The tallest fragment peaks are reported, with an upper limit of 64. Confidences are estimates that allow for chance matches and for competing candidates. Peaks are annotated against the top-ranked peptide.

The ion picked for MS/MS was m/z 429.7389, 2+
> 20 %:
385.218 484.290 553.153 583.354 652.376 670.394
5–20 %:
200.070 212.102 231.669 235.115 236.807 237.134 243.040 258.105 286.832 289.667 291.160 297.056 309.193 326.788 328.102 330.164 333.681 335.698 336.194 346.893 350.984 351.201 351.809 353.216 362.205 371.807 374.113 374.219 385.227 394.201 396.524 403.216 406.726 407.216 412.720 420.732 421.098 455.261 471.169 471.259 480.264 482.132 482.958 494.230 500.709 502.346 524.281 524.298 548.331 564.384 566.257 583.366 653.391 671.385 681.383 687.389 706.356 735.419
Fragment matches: y3 = 385.218 | y4 = 484.290 | y5 = 583.354 | y6 = 670.394 | y6^2 = 335.698 | y6-H2O = 652.376 | b3-H2O = 258.105 | parent-H2O^2 = 420.732
Best candidate: STSVVHTK
Confidence in the match: confident
PTMs: none
Mass error: +3.0 ppm
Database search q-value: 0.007
Protein: E3 ubiquitin-protein ligase RNF10 (Rnf10, Q3UIW5)
Position in protein: 797-804

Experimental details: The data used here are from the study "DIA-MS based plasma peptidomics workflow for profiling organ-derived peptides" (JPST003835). This sample is of Mus musculus origin. The samples were not digested with a protease. Mass spectrometer: timsTOF HT.